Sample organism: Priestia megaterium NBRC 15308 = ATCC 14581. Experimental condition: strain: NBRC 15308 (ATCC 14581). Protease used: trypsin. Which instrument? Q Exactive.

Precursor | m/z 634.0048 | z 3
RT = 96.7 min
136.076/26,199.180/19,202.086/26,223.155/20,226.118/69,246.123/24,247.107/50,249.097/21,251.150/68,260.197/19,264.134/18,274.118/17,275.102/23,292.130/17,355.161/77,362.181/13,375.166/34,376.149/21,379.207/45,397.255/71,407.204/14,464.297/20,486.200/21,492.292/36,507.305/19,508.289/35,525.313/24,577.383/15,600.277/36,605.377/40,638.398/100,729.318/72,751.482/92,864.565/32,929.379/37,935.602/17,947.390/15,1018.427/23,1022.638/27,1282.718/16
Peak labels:
ion	m/z
Y immonium	136.08
internal HL-CO	223.16
internal PQ	226.12
internal HL	251.15
y2	260.20
a2	264.13
b2-H2O	274.12
b2-NH3	275.10
b2	292.13
internal PQE	355.16
b3-H2O	375.17
b3-NH3	376.15
internal LQH	379.21
y3	397.26
internal PQEM	486.20
internal ILQH	492.29
y4-H2O	507.31
y4-NH3	508.29
y4	525.31
b5-H2O	600.28
y5	638.40
b6-H2O	729.32
y6	751.48
y7	864.57
y8	935.60
b8-H2O	947.39
b9-H2O	1018.43
y9	1022.64
y11	1282.72
Ranking: {"QYTPQEMSAIILQHLK": "99%"}
Modified residues: none
Molecular formula: C85H138N22O25S
Calculated mass: 1898.9924 Da
Precursor mass error: +0.1 ppm
Intensity explained: 80%
From protein: Chaperone protein DnaK (dnaK, P05646)
Organism: Priestia megaterium